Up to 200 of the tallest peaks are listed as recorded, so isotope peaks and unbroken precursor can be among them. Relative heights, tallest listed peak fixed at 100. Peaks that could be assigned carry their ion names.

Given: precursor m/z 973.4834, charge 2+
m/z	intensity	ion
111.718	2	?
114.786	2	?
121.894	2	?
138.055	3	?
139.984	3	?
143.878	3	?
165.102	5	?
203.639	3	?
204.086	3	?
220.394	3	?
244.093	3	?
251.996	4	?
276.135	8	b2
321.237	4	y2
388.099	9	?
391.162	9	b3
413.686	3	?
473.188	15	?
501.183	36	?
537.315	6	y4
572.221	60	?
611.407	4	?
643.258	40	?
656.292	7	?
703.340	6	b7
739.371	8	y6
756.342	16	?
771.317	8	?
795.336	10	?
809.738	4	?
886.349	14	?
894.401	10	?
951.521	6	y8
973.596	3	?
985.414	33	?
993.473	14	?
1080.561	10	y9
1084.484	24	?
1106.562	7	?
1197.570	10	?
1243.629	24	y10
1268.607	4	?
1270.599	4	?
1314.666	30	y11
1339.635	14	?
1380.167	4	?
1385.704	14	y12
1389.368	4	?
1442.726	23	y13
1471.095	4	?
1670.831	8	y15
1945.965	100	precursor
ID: FQDLGAAYEVLSDSEK(+8)R(+10)
Est. probability: 0.99
Formula: C72[13C]12H130N16[15N]6O30
Calculated mass: 1944.9548 Da
Share of listed intensity explained: 39%
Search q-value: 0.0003
Protein: DnaJ homolog subfamily B member 11 (DNAJB11, Q9UBS4)
Species: Homo sapiens
Neutral mass: 1944.952 Da
Order not shown by the fragments: F1-Q2, V10-L11, S12-D13, S14-E15, K16-R17

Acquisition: Organism of origin: Homo sapiens. Recorded for this sample: strain: Jurkat T cells with heavy-labelled Raji B cells; material: PD-1-OST affinity-purified complexes from cell lysate; extract: Strep-Tactin affinity purification. Proteins were digested with trypsin. Data acquired on Orbitrap Fusion Lumos. Where isotope peaks gave a fragment's charge, it was converted to its singly charged m/z.